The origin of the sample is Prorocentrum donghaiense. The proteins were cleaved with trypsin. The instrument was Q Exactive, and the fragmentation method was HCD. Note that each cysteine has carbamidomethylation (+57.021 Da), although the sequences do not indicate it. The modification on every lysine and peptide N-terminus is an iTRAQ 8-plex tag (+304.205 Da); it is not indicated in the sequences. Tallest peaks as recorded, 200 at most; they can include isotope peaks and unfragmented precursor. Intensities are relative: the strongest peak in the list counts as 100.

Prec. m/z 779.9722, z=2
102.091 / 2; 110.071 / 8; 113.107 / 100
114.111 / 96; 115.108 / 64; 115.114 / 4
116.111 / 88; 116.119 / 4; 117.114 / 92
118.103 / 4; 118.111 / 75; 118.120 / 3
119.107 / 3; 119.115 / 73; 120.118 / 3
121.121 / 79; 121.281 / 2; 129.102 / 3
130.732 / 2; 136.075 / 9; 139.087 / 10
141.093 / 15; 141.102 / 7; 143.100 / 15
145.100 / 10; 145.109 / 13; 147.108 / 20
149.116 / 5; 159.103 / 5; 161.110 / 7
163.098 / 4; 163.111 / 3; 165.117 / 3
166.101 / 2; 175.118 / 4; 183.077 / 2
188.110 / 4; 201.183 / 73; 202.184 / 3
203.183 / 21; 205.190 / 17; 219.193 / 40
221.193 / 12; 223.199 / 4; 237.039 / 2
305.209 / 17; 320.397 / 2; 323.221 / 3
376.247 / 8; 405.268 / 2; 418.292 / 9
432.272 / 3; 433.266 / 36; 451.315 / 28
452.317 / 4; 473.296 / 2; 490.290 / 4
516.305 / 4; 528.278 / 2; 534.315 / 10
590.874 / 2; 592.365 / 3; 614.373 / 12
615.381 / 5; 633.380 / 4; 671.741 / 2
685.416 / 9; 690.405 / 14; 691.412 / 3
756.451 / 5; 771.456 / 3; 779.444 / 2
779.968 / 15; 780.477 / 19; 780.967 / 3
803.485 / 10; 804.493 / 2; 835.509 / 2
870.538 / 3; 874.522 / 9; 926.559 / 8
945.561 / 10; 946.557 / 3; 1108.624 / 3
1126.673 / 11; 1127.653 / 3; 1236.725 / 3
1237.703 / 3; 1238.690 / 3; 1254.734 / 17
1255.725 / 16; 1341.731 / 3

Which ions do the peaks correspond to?
y1 +K = 451.315, y2 +Y = 614.373, y3 +A = 685.416, y4 +A = 756.451, y6 +GL = 926.559, y8 +TV = 1126.673, b1 +Q = 433.266, b2 +T = 534.315, b3 +V = 633.380, b4 +G = 690.405, b5 +L = 803.485, b6 +A = 874.522, b7 +A = 945.561, b8 +Y = 1108.624, b2-H2O = 516.305, a1 = 405.268, parent-NH3++ = 771.456, parent++ = 779.968, immonium Y = 136.075, intact tag = 305.209, reporter ion = 113.107, reporter ion = 114.111, reporter ion = 115.108, reporter ion = 115.114, reporter ion = 116.111, reporter ion = 116.119, reporter ion = 117.114, reporter ion = 118.103, reporter ion = 118.111, reporter ion = 118.120, reporter ion = 119.107, reporter ion = 119.115, reporter ion = 120.118, reporter ion = 121.121, y1 iso1 = 452.317, y2 iso1 = 615.381, b4 iso1 = 691.412, b5 iso1 = 804.493, b7 iso1 = 946.557

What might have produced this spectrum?
QTVGLAAYK
Assignment confidence: near certain, 99%
Alternatives: n/a

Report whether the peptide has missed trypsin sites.
No site was missed.

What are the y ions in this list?
y1, y2, y3, y4, y6 and y8.

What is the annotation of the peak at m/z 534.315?
That's b2 at m/z 534.315, in other words the first 2 residues (QT), charge 1+.

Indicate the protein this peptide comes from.
SecA family profile domain-containing protein (PCOR1329_LOCUS61387, A0ABN9VXD9, Prorocentrum cordatum), residues 605 to 613.